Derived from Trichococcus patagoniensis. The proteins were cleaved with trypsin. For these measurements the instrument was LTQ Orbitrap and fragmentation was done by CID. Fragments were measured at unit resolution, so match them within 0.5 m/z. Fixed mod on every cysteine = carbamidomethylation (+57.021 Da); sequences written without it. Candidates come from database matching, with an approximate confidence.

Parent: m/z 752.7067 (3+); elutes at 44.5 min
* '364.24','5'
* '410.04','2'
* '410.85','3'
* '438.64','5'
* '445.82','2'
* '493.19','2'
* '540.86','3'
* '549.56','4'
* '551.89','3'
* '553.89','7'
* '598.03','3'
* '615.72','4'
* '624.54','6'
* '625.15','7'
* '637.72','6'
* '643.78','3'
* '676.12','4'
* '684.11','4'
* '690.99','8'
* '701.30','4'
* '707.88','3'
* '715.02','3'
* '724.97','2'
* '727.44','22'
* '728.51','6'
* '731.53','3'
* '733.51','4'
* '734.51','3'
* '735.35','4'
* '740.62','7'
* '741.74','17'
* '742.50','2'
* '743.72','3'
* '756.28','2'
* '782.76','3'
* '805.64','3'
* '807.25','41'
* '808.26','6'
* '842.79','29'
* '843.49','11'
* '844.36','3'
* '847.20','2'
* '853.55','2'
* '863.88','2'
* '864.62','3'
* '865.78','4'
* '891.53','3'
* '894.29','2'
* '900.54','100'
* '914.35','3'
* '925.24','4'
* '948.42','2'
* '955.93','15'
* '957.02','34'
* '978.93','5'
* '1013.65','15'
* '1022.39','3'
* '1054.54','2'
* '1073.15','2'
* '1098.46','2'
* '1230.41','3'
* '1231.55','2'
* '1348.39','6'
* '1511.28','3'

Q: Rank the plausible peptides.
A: ETLLDAMDHPENYPQLTIR
Confidence: 99%

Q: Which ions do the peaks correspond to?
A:
727.44 y6
728.51 y6 iso1
741.74 y12++
807.25 y13++
842.79 y14++
900.54 y15++
957.02 y16++
1013.65 y17++

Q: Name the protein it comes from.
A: Formate acetyltransferase (C8U37_10827, A0A2T5IKY9), residues 696 to 714.

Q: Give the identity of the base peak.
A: The ion y15++ accounts for m/z 900.54: the last 15 residues (DAMDHPENYPQLTIR), charge 2+.

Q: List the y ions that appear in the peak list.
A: y6, y12, y13, y14, y15, y16 and y17.

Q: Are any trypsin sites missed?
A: No, none.